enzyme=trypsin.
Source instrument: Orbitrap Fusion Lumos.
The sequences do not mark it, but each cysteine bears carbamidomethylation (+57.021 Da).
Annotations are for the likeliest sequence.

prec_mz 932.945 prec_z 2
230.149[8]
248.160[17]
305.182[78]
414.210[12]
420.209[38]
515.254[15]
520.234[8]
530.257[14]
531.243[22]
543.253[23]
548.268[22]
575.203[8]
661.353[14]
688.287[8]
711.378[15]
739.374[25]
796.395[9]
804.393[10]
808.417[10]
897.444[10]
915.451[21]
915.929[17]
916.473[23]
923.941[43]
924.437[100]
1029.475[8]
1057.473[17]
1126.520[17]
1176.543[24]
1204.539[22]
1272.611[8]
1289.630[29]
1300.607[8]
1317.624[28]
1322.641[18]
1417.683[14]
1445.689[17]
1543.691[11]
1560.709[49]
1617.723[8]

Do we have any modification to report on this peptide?
No modification to report.

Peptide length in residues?
The peptide has 16 residues.

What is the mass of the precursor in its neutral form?
The expression (m/z − 1.00728) × 2 evaluates to 1863.875 Da.

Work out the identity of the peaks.
248.160 is y2; 305.182 is y3; 420.209 is y4; 548.268 is y5; 661.353 is y6; 808.417 is y7; 1126.520 is y10; 1322.641 is y12; 804.393 is y14(2+); 414.210 is b3; 543.253 is b4; 739.374 is b6; 796.395 is b7; 897.444 is b8; 1057.473 is b9; 1204.539 is b10; 1317.624 is b11; 1445.689 is b12; 1560.709 is b13; 1617.723 is b14; 230.149 is y2-18; 530.257 is y5-18; 531.243 is y5-17; 520.234 is b9-18(2+); 1300.607 is b11-17; 1543.691 is b13-17; 515.254 is a4; 711.378 is a6; 1029.475 is a9; 1176.543 is a10; 1289.630 is a11; 1417.683 is a12; 923.941 is precursor-18(2+); 924.437 is precursor-17(2+)

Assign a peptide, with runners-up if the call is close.
* QEREPVGTCFLQDGTK | 99%

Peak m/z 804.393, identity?
The identity of the m/z 804.393 peak is y14(2+): the last 14 residues (REPVGTCFLQDGTK), charge 2+.